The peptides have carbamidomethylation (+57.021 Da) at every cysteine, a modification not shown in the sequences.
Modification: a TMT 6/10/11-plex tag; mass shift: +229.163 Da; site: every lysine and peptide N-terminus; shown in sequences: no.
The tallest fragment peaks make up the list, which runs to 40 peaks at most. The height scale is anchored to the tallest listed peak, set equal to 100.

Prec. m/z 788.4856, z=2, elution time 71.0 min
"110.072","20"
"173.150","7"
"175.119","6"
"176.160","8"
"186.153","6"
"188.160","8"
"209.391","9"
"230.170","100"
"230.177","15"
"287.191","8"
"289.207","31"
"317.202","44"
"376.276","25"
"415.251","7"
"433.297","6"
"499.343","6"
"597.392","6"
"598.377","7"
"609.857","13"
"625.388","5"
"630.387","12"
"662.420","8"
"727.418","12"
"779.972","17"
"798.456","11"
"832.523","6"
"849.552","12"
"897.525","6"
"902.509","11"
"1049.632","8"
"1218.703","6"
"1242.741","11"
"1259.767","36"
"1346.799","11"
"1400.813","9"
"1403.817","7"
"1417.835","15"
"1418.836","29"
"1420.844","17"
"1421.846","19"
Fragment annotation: 230.170 tag ion, 289.207 a1, 317.202 b1, 376.276 y1, 499.343 a3, 598.377 b4, 630.387 y9^2+, 662.420 y3-NH3, 727.418 b5, 779.972 precursor-NH3^2+, 798.456 b6, 832.523 y5-NH3, 849.552 y5, 897.525 b7, 1049.632 y7, 1242.741 y9-NH3, 1259.767 y9
Peptide: SPIAEAVFRK
Chance of being right: 99%
PTMs: only the fixed ones
Elemental formula: C67[13C]8H124N16[15N]2O18
Theoretical neutral mass: 1574.9550 Da
Precursor mass error: +1.0 ppm
Matched intensity: 58%
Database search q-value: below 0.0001
From protein: Low molecular weight phosphotyrosine protein phosphatase (ACP1, P24666)
Neutral mass: 1574.957 Da

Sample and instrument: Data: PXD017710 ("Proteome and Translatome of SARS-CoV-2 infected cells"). The analysed material came from Homo sapiens. Sample conditions: run type: fraction series; material: cells; fraction: 7. The proteins underwent trypsin digestion. Fragmentation: HCD; instrument: Q Exactive HF.